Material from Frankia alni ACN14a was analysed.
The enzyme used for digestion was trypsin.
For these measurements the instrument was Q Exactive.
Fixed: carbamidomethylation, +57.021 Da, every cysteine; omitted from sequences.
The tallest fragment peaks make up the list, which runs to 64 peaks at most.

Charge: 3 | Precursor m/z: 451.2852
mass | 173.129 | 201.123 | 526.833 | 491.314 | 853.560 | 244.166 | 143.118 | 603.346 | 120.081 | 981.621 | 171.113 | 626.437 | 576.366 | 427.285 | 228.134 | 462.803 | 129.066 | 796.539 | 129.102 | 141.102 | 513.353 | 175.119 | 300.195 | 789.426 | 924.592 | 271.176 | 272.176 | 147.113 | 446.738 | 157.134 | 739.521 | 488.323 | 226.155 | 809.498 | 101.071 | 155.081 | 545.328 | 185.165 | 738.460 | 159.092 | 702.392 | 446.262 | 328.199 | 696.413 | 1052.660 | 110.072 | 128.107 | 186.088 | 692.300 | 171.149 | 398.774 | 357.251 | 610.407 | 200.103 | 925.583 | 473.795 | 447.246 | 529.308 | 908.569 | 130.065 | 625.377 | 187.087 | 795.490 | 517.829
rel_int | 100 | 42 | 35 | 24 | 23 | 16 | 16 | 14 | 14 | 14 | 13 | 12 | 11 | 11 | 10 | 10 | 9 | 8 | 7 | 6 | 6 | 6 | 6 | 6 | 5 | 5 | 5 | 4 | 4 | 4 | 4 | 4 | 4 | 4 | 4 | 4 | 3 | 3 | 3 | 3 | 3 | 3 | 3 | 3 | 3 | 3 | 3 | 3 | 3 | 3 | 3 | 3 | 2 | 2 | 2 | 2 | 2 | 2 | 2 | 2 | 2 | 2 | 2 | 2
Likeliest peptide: SLVAGAGGLLRLPK
How sure: 99%
Chemical formula: C61H110N18O16
Explained intensity: 75%
Bond coverage: 12 of 13
Annotation: 101.07 [internal AG-28], 129.07 [internal AG], 129.10 [y1-18], 143.12 [internal VA-28], 147.11 [y1], 171.11 [internal VA], 173.13 [a2], 186.09 [internal GAG], 200.10 [internal AGA], 201.12 [b2], 226.16 [y2-18], 228.13 [internal VAG], 244.17 [y2], 300.20 [b3], 357.25 [y3], 398.77 [y7^2], 427.29 [y8^2], 462.80 [y9^2], 491.31 [y10^2], 513.35 [y4], 526.83 [y11^2], 576.37 [y12^2], 626.44 [y5], 739.52 [y6], 796.54 [y7], 853.56 [y8], 924.59 [y9], 981.62 [y10], 1052.66 [y11]